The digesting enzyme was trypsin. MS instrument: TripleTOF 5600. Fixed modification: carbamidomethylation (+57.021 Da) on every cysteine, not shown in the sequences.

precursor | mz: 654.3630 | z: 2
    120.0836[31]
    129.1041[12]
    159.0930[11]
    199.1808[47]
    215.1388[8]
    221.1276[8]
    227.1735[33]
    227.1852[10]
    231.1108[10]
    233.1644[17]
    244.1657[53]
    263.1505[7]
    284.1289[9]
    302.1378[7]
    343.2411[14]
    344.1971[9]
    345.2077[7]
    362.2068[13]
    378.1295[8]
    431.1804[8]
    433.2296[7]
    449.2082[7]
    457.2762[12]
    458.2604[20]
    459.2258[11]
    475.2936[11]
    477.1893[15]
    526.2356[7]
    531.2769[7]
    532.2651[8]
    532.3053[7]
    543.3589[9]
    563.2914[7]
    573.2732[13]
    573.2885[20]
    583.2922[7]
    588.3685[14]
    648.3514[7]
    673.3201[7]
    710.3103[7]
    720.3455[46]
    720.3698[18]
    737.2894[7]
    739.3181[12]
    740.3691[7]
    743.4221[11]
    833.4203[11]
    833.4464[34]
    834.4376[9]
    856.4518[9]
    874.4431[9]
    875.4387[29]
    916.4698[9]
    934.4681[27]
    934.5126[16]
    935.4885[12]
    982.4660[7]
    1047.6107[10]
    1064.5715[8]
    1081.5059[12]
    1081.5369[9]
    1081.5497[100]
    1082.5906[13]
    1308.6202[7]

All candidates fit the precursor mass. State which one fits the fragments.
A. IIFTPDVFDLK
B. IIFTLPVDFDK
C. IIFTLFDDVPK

Candidate C. Matching b and y ions: 4 for A, 6 for B and 10 for C.

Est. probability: 0.99
Peak annotations: 244.1657: y2; 458.2604: y4; 573.2885: y5; 720.3455: y6; 833.4464: y7; 1081.5497: y9; 227.1735: b2; 475.2936: b4; 588.3685: b5; 1064.5715: b9; 916.4698: y8-H2O; 459.2258: y8-NH3²⁺; 457.2762: b4-H2O; 199.1808: a2; 215.1388: TL internal; 344.1971: IFT-H2O internal; 362.2068: IFT internal; 378.1295: FDD internal; 120.0836: immonium F